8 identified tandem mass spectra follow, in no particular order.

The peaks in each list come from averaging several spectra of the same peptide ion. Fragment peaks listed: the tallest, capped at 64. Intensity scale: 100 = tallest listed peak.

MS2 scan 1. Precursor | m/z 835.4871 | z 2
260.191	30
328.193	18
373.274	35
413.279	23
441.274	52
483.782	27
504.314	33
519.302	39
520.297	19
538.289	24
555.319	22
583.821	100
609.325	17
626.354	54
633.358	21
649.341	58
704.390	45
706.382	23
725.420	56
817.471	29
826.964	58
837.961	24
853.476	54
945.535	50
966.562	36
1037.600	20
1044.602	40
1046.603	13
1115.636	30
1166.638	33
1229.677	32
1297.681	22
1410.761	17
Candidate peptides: {"KGAALNAVQIAEMLLK": 0.99}
Modifications: none; Molecular formula: C74H132N20O21S; Share of listed intensity explained: 93%; Residues whose order the peaks leave open: K1-A4, L15-K16
Fragment matches:
260.191	30	y2
328.193	18	b4
373.274	35	y3
413.279	23	a5
441.274	52	b5
483.782	27	b10^2+
504.314	33	y4
519.302	39	b11^2+
520.297	19	none
538.289	24	b6-17
555.319	22	b6
583.821	100	b12^2+
609.325	17	b7-17
626.354	54	b7
633.358	21	y5
649.341	58	b13^2+
704.390	45	y6
706.382	23	none
725.420	56	b8
817.471	29	y7
826.964	58	precursor-17^2+
837.961	24	none
853.476	54	b9
945.535	50	y8
966.562	36	b10
1037.600	20	b11
1044.602	40	y9
1046.603	13	none
1115.636	30	y10
1166.638	33	b12
1229.677	32	y11
1297.681	22	b13
1410.761	17	b14

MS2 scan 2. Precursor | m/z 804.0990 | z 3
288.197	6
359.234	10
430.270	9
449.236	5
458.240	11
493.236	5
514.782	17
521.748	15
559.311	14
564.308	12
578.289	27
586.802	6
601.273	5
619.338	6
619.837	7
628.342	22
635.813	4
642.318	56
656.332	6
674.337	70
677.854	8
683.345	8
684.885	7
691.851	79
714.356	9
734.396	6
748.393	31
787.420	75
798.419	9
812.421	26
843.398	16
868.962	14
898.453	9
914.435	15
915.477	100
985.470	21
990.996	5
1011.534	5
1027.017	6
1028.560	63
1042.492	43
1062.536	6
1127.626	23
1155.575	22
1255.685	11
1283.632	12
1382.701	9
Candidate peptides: {"KEVEDLEAAGIQVIQIDEAALR": 0.99}
Modifications: none; Molecular formula: C104H176N28O37; Share of listed intensity explained: 95%; Residues whose order the peaks leave open: K1-D5, L21-R22
Fragment matches:
288.197	6	y2
359.234	10	y3
430.270	9	y4
449.236	5	y8-18^2+
458.240	11	y8^2+
493.236	5	b9^2+
514.782	17	y9^2+
521.748	15	b10^2+
559.311	14	y5
564.308	12	none
578.289	27	b11^2+
586.802	6	none
601.273	5	b5
619.338	6	y11-18^2+
619.837	7	y11-17^2+
628.342	22	y11^2+
635.813	4	none
642.318	56	b12^2+
656.332	6	y6-18
674.337	70	y6
677.854	8	none
683.345	8	b13-17^2+
684.885	7	y12^2+
691.851	79	b13^2+
714.356	9	b6
734.396	6	none
748.393	31	b14^2+
787.420	75	y7
798.419	9	precursor-17^3+
812.421	26	b15^2+
843.398	16	b7
868.962	14	b16^2+
898.453	9	y8-17
914.435	15	b8
915.477	100	y8
985.470	21	b9
990.996	5	b18^2+
1011.534	5	y9-17
1027.017	6	none
1028.560	63	y9
1042.492	43	b10
1062.536	6	none
1127.626	23	y10
1155.575	22	b11
1255.685	11	y11
1283.632	12	b12
1382.701	9	b13

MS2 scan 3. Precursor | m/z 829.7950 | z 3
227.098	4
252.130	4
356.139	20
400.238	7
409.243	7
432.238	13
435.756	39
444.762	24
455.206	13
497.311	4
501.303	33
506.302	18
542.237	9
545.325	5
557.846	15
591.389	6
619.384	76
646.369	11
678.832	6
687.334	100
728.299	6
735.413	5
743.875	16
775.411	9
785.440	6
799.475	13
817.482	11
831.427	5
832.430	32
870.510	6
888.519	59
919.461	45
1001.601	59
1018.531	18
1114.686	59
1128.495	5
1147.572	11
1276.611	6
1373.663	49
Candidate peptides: {"HVLGVIPTALLPEEVSGETLGEVK": 0.99}
Modifications: none; Molecular formula: C112H187N27O36; Share of listed intensity explained: 96%; Residues whose order the peaks leave open: H1-V5, P7-T8, G21-K24
Fragment matches:
227.098	4	internal PE
252.130	4	none
356.139	20	internal PEE
400.238	7	b8-18^2+
409.243	7	b8^2+
432.238	13	y4
435.756	39	b9-18^2+
444.762	24	b9^2+
455.206	13	internal PEEV
497.311	4	none
501.303	33	b10^2+
506.302	18	b5
542.237	9	internal PEEVS
545.325	5	y5
557.846	15	b11^2+
591.389	6	a6
619.384	76	b6
646.369	11	y6
678.832	6	none
687.334	100	y13^2+
728.299	6	none
735.413	5	b14^2+
743.875	16	y14^2+
775.411	9	y7
785.440	6	none
799.475	13	b8-18
817.482	11	b8
831.427	5	none
832.430	32	y8
870.510	6	b9-18
888.519	59	b9
919.461	45	y9
1001.601	59	b10
1018.531	18	y10
1114.686	59	b11
1128.495	5	none
1147.572	11	y11
1276.611	6	y12
1373.663	49	y13

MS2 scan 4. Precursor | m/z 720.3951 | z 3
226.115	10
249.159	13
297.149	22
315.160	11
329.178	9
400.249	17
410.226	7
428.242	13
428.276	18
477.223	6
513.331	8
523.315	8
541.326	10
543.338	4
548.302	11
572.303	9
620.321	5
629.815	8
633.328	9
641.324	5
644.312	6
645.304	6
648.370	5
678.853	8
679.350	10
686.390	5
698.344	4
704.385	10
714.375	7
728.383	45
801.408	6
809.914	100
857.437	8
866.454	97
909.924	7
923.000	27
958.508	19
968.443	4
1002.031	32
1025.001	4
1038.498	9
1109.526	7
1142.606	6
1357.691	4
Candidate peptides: {"GVSAILYVVDAADRDSVPIAK": 0.90}
Modifications: none; Molecular formula: C96H159N25O31; Share of listed intensity explained: 81%; Residues whose order the peaks leave open: G1-V2, V9-D10, A11-V17, P18-K21
Fragment matches:
226.115	10	b3-18
249.159	13	none
297.149	22	b4-18
315.160	11	b4
329.178	9	none
400.249	17	a5
410.226	7	b5-18
428.242	13	b5
428.276	18	y4
477.223	6	internal YVVD
513.331	8	a6
523.315	8	b6-18
541.326	10	b6
543.338	4	none
548.302	11	none
572.303	9	none
620.321	5	y12-18^2+
629.815	8	none
633.328	9	none
641.324	5	none
644.312	6	none
645.304	6	none
648.370	5	none
678.853	8	y13^2+
679.350	10	y13^2+ M+1
686.390	5	b7-18
698.344	4	none
704.385	10	b7
714.375	7	precursor-18^3+
728.383	45	y14^2+
801.408	6	y15-17^2+
809.914	100	y15^2+
857.437	8	b17-18^2+
866.454	97	b17^2+
909.924	7	none
923.000	27	y17^2+
958.508	19	y18^2+
968.443	4	none
1002.031	32	y19^2+
1025.001	4	none
1038.498	9	none
1109.526	7	none
1142.606	6	y11
1357.691	4	none

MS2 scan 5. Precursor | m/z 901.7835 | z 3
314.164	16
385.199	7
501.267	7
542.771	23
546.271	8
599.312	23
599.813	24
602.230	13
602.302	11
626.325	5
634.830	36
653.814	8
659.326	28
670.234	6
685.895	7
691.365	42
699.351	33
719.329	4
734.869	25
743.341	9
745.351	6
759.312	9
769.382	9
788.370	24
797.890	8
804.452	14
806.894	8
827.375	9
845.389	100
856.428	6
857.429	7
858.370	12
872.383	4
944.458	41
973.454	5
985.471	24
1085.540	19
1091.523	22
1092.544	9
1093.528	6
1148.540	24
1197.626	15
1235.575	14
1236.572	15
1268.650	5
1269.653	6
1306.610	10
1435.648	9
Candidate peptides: {"ILSGDQELEVLAEASGFVGEGTEQPK": 0.99}
Modifications: none; Molecular formula: C117H187N29O44; Share of listed intensity explained: 55%; Residues whose order the peaks leave open: I1-E7, V10-L11, E23-K26
Fragment matches:
314.164	16	internal LAE
385.199	7	internal LAEA
501.267	7	y4
542.771	23	none
546.271	8	y10^2+
599.312	23	none
599.813	24	none
602.230	13	none
602.302	11	y5
626.325	5	none
634.830	36	none
653.814	8	y13^2+
659.326	28	y6
670.234	6	none
685.895	7	none
691.365	42	none
699.351	33	none
719.329	4	none
734.869	25	none
743.341	9	b7
745.351	6	none
759.312	9	none
769.382	9	none
788.370	24	y7
797.890	8	none
804.452	14	none
806.894	8	none
827.375	9	y8-18
845.389	100	y8
856.428	6	b8
857.429	7	none
858.370	12	none
872.383	4	none
944.458	41	y9
973.454	5	none
985.471	24	b9
1085.540	19	none
1091.523	22	y10
1092.544	9	y10 M+1
1093.528	6	none
1148.540	24	y11
1197.626	15	b11
1235.575	14	y12
1236.572	15	y12 M+1
1268.650	5	b12
1269.653	6	b12 M+1
1306.610	10	y13
1435.648	9	y14

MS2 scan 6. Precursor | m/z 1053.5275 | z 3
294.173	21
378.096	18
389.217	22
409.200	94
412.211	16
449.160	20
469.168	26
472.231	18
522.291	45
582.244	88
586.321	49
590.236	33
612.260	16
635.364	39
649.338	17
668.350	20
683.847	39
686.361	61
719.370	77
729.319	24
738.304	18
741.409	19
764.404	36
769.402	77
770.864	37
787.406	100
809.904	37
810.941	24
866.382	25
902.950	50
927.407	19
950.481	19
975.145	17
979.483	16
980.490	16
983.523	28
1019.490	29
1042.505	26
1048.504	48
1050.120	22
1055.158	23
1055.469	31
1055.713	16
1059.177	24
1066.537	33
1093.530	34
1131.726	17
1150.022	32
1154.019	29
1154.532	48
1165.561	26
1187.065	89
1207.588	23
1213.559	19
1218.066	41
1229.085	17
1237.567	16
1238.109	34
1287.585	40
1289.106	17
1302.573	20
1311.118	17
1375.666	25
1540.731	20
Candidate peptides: {"IATDAITTPVVNTSAYWFNNSQELIDFK": 0.99}
Modifications: none; Molecular formula: C144H216N34O46; Share of listed intensity explained: 35%; Residues whose order the peaks leave open: I1-A5, P9-V10, V11-Y16, W17-F18, S21-Q22, F27-K28
Fragment matches:
294.173	21	y2
378.096	18	none
389.217	22	none
409.200	94	y3
412.211	16	none
449.160	20	none
469.168	26	none
472.231	18	b5
522.291	45	y4
582.244	88	none
586.321	49	none
590.236	33	none
612.260	16	none
635.364	39	y5
649.338	17	none
668.350	20	b7-18
683.847	39	none
686.361	61	b7
719.370	77	none
729.319	24	none
738.304	18	none
741.409	19	none
764.404	36	y6
769.402	77	b8-18
770.864	37	y12^2+
787.406	100	b8
809.904	37	none
810.941	24	none
866.382	25	none
902.950	50	none
927.407	19	none
950.481	19	none
975.145	17	none
979.483	16	y8
980.490	16	y8 M+1
983.523	28	b10
1019.490	29	none
1042.505	26	none
1048.504	48	none
1050.120	22	none
1055.158	23	none
1055.469	31	none
1055.713	16	none
1059.177	24	none
1066.537	33	none
1093.530	34	y9
1131.726	17	none
1150.022	32	none
1154.019	29	none
1154.532	48	none
1165.561	26	none
1187.065	89	none
1207.588	23	y10
1213.559	19	none
1218.066	41	none
1229.085	17	none
1237.567	16	none
1238.109	34	none
1287.585	40	y22^2+
1289.106	17	none
1302.573	20	none
1311.118	17	none
1375.666	25	none
1540.731	20	y12

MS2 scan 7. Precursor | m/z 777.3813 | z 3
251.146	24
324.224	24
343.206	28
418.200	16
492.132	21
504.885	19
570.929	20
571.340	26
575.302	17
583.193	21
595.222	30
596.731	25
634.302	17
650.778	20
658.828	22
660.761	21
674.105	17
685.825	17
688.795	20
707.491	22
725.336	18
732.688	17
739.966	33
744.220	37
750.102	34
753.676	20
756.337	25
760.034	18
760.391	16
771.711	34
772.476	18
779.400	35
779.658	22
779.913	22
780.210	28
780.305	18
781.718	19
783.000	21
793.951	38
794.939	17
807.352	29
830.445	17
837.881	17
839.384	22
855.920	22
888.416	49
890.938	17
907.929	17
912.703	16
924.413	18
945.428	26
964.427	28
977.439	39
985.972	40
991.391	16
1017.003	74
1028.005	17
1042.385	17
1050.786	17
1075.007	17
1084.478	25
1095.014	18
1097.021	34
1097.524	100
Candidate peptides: {"HC[Carbamidomethyl]SDEDSTTRPLLVVTASVDK": 0.90}
Modifications: carbamidomethylation on C2; Molecular formula: C96H160N28O37S; Share of listed intensity explained: 21%; Residues whose order the peaks leave open: S3-D6, S7-R10, P11-V15, T16-K21
Fragment matches:
251.146	24	none
324.224	24	internal PLL
343.206	28	none
418.200	16	none
492.132	21	internal C[Carbamidomethyl]SDE
504.885	19	none
570.929	20	none
571.340	26	y11^2+
575.302	17	none
583.193	21	none
595.222	30	b10^2+
596.731	25	none
634.302	17	none
650.778	20	none
658.828	22	none
660.761	21	none
674.105	17	none
685.825	17	none
688.795	20	none
707.491	22	none
725.336	18	none
732.688	17	none
739.966	33	none
744.220	37	b6
750.102	34	none
753.676	20	none
756.337	25	none
760.034	18	none
760.391	16	none
771.711	34	precursor-17^3+
772.476	18	none
779.400	35	none
779.658	22	none
779.913	22	none
780.210	28	none
780.305	18	none
781.718	19	none
783.000	21	none
793.951	38	y15^2+
794.939	17	none
807.352	29	none
830.445	17	none
837.881	17	none
839.384	22	none
855.920	22	b15^2+
888.416	49	none
890.938	17	none
907.929	17	none
912.703	16	none
924.413	18	none
945.428	26	none
964.427	28	none
977.439	39	none
985.972	40	none
991.391	16	none
1017.003	74	y19^2+
1028.005	17	none
1042.385	17	none
1050.786	17	none
1075.007	17	none
1084.478	25	none
1095.014	18	none
1097.021	34	y20^2+
1097.524	100	none

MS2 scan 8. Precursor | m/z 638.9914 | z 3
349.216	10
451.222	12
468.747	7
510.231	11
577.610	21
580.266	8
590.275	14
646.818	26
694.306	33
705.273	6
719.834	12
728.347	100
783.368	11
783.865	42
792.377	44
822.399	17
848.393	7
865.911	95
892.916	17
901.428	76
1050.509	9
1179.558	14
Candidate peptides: {"LAFQYLEDLKNEFER": 0.99}
Modifications: none; Molecular formula: C88H131N21O27; Share of listed intensity explained: 95%; Residues whose order the peaks leave open: D8-L9, F13-R15
Fragment matches:
349.216	10	none
451.222	12	y3
468.747	7	none
510.231	11	internal AFQY
577.610	21	y13^3+
580.266	8	y4
590.275	14	y9^2+
646.818	26	y10^2+
694.306	33	y5
705.273	6	none
719.834	12	y11-17^2+
728.347	100	y11^2+
783.368	11	y12-18^2+
783.865	42	y12-17^2+
792.377	44	y12^2+
822.399	17	y6
848.393	7	none
865.911	95	y13^2+
892.916	17	y14-17^2+
901.428	76	y14^2+
1050.509	9	y8
1179.558	14	y9

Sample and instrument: Source species: Zea mays. The experiment used CID for fragmentation.